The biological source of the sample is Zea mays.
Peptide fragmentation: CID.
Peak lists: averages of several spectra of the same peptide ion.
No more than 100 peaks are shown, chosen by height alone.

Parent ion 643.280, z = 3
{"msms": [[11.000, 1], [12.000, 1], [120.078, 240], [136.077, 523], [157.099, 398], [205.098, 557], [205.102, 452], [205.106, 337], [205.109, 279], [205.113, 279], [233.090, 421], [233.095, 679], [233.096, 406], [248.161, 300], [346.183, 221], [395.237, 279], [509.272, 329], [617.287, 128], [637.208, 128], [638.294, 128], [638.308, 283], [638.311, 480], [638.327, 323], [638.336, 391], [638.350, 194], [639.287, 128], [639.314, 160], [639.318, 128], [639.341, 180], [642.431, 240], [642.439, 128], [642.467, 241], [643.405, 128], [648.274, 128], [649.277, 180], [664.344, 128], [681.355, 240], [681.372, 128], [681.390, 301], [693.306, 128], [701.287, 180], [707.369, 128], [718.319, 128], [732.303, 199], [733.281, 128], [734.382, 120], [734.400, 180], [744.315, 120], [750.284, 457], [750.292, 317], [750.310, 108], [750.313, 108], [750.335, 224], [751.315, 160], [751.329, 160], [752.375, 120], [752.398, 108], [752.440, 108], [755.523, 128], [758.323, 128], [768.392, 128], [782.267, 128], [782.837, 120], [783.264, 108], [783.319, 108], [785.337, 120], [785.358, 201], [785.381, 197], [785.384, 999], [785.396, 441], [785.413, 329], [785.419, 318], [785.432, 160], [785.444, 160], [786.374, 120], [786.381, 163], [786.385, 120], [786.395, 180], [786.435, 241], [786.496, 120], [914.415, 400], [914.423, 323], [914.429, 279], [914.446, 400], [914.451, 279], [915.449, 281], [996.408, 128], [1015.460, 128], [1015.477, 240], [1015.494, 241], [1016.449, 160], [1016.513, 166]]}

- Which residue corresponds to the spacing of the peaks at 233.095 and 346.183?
  Gap: 113.088 | Match: leucine or isoleucine (L/I) | Residue mass: 113.084

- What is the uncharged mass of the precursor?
  Take the m/z, subtract 1.00728, multiply what remains by 3, and you get 1926.818 Da.

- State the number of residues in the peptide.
  The peptide is 16 residues long.

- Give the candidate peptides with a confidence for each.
  TMISDSDYTEFENFTK
Conf.: 99%

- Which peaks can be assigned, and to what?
  248.161 (y2); 395.237 (y3); 509.272 (y4); 638.311 (y5); 785.384 (y6); 914.423 (y7); 1015.477 (y8); 233.095 (b2); 346.183 (b3); 750.292 (b7); 638.294 (y10-18^2); 782.837 (y13-18^2); 783.319 (y13-17^2); 732.303 (b7-18); 996.408 (b9-18); 205.102 (a2); 136.077 (Imm-Y)

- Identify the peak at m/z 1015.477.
  That's y8 at m/z 1015.477, in other words the last 8 residues (TEFENFTK), charge 1+.